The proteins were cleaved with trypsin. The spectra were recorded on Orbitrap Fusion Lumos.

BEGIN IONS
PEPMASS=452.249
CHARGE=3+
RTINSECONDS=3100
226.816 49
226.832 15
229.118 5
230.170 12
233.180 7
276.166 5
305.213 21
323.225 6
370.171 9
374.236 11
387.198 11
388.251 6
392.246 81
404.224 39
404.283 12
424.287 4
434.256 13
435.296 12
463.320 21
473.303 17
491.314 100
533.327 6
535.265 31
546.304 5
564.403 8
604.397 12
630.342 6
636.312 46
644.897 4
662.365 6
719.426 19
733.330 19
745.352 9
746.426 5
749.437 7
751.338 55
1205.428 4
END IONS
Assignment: [TMTpro]-SVIDTMQTR
Confidence: 99%
Modified residues: a TMTpro tag on the N-terminus; Chemical formula: C50[13C]7H100N14[15N]2O19S; Backbone bonds with an ion: 7 of 8; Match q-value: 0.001
Ions assigned: 229.118: int(ID); 276.166: y2; 305.213: whole tag; 387.198: y3-NH3; 392.246: b1; 404.224: y3; 463.320: a2; 473.303: b2-H2O; 491.314: b2; 535.265: y4; 604.397: b3; 636.312: y5; 719.426: b4; 733.330: y6-H2O; 751.338: y6